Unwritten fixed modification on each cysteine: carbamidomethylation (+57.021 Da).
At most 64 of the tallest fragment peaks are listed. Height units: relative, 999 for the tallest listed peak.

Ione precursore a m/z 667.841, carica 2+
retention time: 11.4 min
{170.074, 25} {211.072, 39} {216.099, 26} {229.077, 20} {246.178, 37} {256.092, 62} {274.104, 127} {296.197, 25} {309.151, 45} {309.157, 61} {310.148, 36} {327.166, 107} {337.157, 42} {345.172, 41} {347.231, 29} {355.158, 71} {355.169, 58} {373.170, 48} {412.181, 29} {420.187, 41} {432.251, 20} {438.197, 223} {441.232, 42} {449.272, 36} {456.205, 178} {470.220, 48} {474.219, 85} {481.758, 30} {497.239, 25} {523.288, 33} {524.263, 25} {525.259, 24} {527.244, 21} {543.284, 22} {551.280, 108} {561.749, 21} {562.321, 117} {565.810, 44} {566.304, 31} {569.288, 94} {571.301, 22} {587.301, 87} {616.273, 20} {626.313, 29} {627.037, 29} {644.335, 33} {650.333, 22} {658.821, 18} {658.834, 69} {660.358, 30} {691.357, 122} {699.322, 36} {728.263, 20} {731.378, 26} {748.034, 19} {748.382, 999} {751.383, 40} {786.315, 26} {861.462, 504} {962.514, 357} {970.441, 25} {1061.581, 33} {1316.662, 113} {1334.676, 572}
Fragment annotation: y2+ +VK = 246.178, y3+ +T = 347.231, y5+ +NT = 562.321, y6+ +E = 691.357, y7+ +G = 748.382, y8+ +L = 861.462, y9+ +T = 962.514, y9++ = 481.758, y10+ +V = 1061.581, b3+ +EGS = 274.104, b4+ +V = 373.170, b5+ +T = 474.219, b6+ +L = 587.301, b7+ +G = 644.335, y11-H2O++ = 565.810, y11-NH3++ = 566.304, b3-H2O+ = 256.092, b4-H2O+ = 355.158, b5-H2O+ = 456.205, b6-H2O+ = 569.288, b7-H2O+ = 626.313, b10-H2O+ = 970.441, p-H2O++ = 658.834, p+ = 1334.676, int(NT) = 216.099
Top candidate: EGSVTLGENTTVK 99%
PTMs: none
Chemical formula: C55H95N15O23
Backbone bonds with an ion: 8 of 12
Species: Akkermansia muciniphila
Cleavage: one end was not made by the enzyme
Order not shown by the fragments: E1-S3, N9-T10, V12-K13

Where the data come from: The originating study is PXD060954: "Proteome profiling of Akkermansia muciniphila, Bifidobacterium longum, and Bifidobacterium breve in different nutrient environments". The sample derives from Akkermansia muciniphila ATCC BAA-835. Sample conditions: strain: ATCC BAA-835; treatment: monoculture; medium: BHI base medium; material: cell pellet; time: 24 h. Digested with trypsin. The experiment used timsTOF Pro as its mass spectrometer.